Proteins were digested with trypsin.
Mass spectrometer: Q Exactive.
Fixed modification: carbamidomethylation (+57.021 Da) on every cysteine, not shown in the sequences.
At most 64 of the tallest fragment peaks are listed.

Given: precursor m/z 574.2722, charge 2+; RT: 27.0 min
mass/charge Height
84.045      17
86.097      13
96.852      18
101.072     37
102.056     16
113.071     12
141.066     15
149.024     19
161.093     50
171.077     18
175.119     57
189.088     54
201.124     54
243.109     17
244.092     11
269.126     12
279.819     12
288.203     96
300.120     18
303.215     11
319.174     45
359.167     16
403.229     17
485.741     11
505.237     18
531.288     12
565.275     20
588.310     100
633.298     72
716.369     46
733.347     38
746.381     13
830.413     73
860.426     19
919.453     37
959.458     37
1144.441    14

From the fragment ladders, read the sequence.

Precursor record: m/z 574.2722 | charge 2+ | neutral mass 1146.530 Da.

y series | from C-terminus | start H2O + H+ (19.018):
y1 175.119: +156.101 = R
y2 288.203: +113.084 = L/I
y3 403.229: +115.026 = D
y4 531.288: +128.059 = Q
y5 588.310: +57.022 = G
y6 716.369: +128.059 = Q
y7 830.413: +114.044 = N
y8 959.458: +129.045 = E
Gap from the last y ion to MH+: 188.08 = a gap that could be G + M, or S + T

These singly charged ions give only part of the sequence: [gap 188.08]ENQGQDLR. Each L may be isoleucine.

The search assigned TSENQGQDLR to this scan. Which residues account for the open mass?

The gap of 188.08 is TS, calculated 188.080.
Calculated mass 1146.527 Da; observed 1146.530 Da.

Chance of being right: 0.99
Fragment matches: 84.045 is imm E-H2O, 86.097 is imm L/I, 101.072 is imm Q, 102.056 is imm E, 161.093 is a2, 171.077 is b2-H2O, 175.119 is y1, 189.088 is b2, 243.109 is internal NQ, 244.092 is internal EN, 288.203 is y2, 300.120 is b3-H2O, 403.229 is y3, 531.288 is y4, 588.310 is y5, 716.369 is y6, 830.413 is y7, 959.458 is y8
Looks chimeric with: GTQNIQADGSR (2+, m/z 573.78): 319.174 is y3, 505.237 is y5, 633.298 is y6, 746.381 is y7, 860.426 is y8